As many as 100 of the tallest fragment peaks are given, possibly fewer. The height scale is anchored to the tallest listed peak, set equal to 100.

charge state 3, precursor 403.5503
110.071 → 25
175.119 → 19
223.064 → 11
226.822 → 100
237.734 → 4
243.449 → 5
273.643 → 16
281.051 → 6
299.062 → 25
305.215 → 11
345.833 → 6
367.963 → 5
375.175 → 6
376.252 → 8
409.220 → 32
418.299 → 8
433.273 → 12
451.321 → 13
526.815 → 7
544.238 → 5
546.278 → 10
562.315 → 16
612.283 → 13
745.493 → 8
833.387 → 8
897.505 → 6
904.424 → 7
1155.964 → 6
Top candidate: [TMTpro]-AGETHFSR
Confidence: very strong, 99%
PTMs: a TMTpro tag on the N-terminus
Formula: C46[13C]7H82N14[15N]2O16
Calculated monoisotopic mass: 1207.6270 Da
Precursor mass error: +1.7 ppm
Share of listed intensity explained: 39%
Bonds covered: 6 of 7
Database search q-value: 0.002
Protein match: histidine kinase (Bd2843, Q6MJD6)
Location: 495-502
Organism: Bdellovibrio bacteriovorus
Measured neutral mass: 1207.629 Da
Residues the ladder does not order: F6-S7
Identified fragments: imm H = 110.071; y1 = 175.119; y4²⁺ = 273.643; tag ion = 305.215; b1 = 376.252; y3 = 409.220; b2 = 433.273; y4 = 546.278; b3 = 562.315; y7 = 833.387

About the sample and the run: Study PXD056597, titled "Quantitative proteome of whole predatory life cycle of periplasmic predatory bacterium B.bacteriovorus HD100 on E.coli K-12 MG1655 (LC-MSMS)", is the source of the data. Origin (species): Bdellovibrio bacteriovorus HD100. Conditions of this sample: strain: HD100 and K-12 MG1655; material: cell pellet; genotype: wild type; medium: Ca/HEPES buffer. The sample was digested using trypsin. Which instrument? Orbitrap Fusion Lumos.